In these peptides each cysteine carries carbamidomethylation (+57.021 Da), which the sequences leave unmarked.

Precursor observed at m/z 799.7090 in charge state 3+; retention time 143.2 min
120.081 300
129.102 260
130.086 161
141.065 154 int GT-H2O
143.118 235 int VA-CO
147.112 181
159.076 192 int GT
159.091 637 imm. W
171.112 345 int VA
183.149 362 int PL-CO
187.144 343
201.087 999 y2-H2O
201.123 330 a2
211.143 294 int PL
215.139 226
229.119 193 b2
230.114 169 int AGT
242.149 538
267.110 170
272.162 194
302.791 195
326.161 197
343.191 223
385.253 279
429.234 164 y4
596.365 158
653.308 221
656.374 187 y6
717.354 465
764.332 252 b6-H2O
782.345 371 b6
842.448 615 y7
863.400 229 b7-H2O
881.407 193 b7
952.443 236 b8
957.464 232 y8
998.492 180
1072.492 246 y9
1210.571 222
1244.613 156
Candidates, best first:
- IDWEHTVAGTSGADDWRAPLEA, 90%
Formula: C105H153N29O36; Theoretical neutral mass: 2396.1033 Da; Intensity explained: 59%; Backbone bonds with an ion: 9 of 21; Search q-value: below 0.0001; Source protein: Hcp family type VI secretion system effector (PMI0750, B4EVA3); Location: 151-172; Organism: Proteus mirabilis; Residues whose order the peaks leave open: I1-D2, W3-T6, G9-A13, R17-A18, P19-A22

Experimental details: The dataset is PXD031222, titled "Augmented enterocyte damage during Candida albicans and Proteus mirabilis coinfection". The study's record names Candida albicans and Proteus mirabilis HI4320. Conditions of this sample: strain: HI4320; medium: KBM cell culture medium; treatment: none (unconditioned medium); time: 5 h. Proteins were proteolysed with trypsin. Instrument used: Q Exactive HF.